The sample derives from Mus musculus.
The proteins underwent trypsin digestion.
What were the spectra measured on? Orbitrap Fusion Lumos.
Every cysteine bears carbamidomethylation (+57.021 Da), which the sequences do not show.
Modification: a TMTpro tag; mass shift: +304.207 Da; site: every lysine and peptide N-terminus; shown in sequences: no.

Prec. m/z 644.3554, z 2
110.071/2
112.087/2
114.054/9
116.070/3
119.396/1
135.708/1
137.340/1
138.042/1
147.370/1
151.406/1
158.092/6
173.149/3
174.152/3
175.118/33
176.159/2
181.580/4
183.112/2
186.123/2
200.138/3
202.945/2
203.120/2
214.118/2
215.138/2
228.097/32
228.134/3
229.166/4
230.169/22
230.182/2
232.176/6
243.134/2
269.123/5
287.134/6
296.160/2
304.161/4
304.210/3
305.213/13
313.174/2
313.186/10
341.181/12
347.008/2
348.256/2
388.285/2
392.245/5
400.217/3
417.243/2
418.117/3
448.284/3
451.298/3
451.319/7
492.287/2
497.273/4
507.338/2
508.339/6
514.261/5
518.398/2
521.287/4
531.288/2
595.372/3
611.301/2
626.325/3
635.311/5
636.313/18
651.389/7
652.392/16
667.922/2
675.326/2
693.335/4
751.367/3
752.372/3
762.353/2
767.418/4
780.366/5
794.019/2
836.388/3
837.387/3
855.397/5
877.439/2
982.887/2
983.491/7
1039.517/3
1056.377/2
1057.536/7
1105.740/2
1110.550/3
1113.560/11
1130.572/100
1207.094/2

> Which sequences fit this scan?
SEDGSGK, probability 99%

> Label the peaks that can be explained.
whole tag at 305.213 | b1 at 392.245 | y1 at 451.319 | y2 at 508.339 | b2 at 521.287 | y3 at 595.372 | b3 at 636.313 | y4 at 652.392 | b4-H2O at 675.326 | b4 at 693.335 | a5 at 752.372 | b5-H2O at 762.353 | y5 at 767.418 | b5 at 780.366 | b6 at 837.387

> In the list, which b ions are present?
b1, b2, b3, b4, b5 and b6.

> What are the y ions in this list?
y1, y2, y3, y4 and y5.

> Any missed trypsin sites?
No.

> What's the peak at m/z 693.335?
m/z 693.335 is due to b4, that is, the first 4 residues (SEDG), charge 1+.